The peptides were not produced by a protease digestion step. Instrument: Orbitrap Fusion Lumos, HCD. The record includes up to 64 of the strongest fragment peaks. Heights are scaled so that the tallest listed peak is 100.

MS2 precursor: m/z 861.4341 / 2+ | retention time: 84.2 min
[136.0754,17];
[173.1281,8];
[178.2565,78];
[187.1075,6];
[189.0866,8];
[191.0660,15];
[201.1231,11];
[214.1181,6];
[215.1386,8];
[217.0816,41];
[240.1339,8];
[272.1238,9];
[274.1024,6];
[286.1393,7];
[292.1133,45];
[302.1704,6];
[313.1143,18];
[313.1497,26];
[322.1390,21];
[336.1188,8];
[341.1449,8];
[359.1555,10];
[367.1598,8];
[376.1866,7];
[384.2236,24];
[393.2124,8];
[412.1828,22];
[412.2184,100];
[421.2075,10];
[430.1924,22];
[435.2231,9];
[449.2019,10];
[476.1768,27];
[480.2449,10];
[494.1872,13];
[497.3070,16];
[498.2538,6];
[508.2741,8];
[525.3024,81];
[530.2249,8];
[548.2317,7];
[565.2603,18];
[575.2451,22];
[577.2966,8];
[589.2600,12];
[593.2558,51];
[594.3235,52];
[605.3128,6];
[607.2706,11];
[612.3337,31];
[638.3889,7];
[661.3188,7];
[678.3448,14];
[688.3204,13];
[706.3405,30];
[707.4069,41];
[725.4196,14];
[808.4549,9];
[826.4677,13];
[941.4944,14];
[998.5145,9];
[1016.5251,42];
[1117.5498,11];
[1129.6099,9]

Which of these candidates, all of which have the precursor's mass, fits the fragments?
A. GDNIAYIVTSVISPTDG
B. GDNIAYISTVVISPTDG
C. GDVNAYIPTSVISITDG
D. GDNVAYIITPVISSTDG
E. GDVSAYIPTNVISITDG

E; GDVSAYIPTNVISITDG.

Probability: 0.99
Peak annotations: y2+ +DG = 191.0660, y3+ +T = 292.1133, y6+ +ISI = 605.3128, y10+ = 1016.5251, y11+ +I = 1129.6099, b3+ +GDV = 272.1238, b4+ +S = 359.1555, b5+ +A = 430.1924, b6+ +Y = 593.2558, b7+ +I = 706.3405, b11+ = 1117.5498, y3-H2O+ = 274.1024, y10-H2O+ = 998.5145, b4-H2O+ = 341.1449, b5-H2O+ = 412.1828, b6-H2O+ = 575.2451, a6+ = 565.2603, a7+ = 678.3448, internal SIT = 302.1704, internal PTN = 313.1497, internal SAY = 322.1390, internal PTNV = 412.2184, internal VSAY = 421.2075, internal SAYI = 435.2231, internal PTNVI = 525.3024, internal PTNVIS = 612.3337, Y immonium = 136.0754